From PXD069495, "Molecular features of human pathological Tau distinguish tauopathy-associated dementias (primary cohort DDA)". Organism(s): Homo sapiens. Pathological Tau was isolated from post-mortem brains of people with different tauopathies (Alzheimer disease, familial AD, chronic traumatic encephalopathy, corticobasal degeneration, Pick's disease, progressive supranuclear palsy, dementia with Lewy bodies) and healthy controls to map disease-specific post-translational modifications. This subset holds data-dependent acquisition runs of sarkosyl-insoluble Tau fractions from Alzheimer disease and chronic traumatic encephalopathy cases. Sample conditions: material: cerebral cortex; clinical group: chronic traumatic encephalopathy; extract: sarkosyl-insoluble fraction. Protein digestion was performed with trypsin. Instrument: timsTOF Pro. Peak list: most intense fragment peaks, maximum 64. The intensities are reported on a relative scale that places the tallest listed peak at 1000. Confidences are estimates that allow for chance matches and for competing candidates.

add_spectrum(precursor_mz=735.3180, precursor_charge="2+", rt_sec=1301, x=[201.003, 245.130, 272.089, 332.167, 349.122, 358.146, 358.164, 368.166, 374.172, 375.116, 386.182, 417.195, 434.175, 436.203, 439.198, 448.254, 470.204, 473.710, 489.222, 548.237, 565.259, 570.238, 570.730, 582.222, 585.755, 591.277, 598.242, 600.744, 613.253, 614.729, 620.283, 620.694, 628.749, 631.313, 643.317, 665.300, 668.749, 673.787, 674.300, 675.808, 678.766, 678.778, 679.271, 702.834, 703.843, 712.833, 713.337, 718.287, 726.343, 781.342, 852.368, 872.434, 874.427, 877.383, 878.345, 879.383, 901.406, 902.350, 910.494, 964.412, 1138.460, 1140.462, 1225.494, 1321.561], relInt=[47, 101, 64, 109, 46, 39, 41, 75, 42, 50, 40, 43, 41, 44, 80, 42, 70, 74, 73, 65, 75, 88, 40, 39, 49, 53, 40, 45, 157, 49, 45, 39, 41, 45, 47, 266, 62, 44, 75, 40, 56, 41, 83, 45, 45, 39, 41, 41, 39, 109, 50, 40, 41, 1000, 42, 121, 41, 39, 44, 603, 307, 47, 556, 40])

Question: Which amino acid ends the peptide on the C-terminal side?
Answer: Arginine, R.

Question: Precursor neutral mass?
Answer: The value is 1468.621 Da, the product of (m/z − 1.00728) and 2.

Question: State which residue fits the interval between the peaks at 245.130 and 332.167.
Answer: The difference is 87.037, which corresponds to serine (S), residue mass 87.032.

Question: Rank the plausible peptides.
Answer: IMSC[Propionamide]SPDTQC[Propionamide]SR (almost certain)

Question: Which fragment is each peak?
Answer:
- 245.130: b2
- 332.167: b3
- 436.203: y3
- 439.198: y7^2+
- 473.710: y8-H2O^2+
- 613.253: y10^2+
- 665.300: y5
- 678.766: y11^2+
- 679.271: y11^2+ 13C
- 877.383: y7
- 964.412: y8
- 1138.460: y9
- 1225.494: y10

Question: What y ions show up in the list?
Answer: y3, y5, y7, y8, y9, y10 and y11.

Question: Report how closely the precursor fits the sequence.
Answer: The error is +7.2 ppm, given a calculated m/z of 735.3127.

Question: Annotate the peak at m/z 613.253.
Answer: m/z 613.253: y10^2+, the last 10 residues (SCSPDTQCSR), charge 2+.